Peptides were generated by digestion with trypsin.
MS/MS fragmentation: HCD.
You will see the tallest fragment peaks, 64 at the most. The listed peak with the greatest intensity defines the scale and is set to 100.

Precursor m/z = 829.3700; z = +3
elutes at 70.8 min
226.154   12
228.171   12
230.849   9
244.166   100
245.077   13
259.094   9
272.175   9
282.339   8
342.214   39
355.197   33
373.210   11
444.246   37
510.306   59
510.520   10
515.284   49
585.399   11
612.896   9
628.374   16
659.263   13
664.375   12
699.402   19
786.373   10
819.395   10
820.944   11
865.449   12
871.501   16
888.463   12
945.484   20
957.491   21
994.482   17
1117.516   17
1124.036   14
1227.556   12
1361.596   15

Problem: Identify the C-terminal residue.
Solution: Lysine, K.

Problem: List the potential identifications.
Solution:
  KAAAPAPEEEMDEC(cam)EQ(deam)ALAAEPK, probability 99%

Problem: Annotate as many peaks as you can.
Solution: 244.166: y2 | 373.210: y3 | 444.246: y4 | 515.284: y5 | 628.374: y6 | 699.402: y7 | 957.491: y9 | 1117.516: y10 | 1361.596: y12 | 342.214: b4 | 510.306: b6 | 865.449: b9 | 994.482: b10 | 226.154: y2-H2O | 355.197: y3-H2O | 245.077: DE internal | 259.094: EE internal

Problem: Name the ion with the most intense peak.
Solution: The ion observed at m/z 244.166 is y2. It represents the last 2 residues (PK), charge 1+.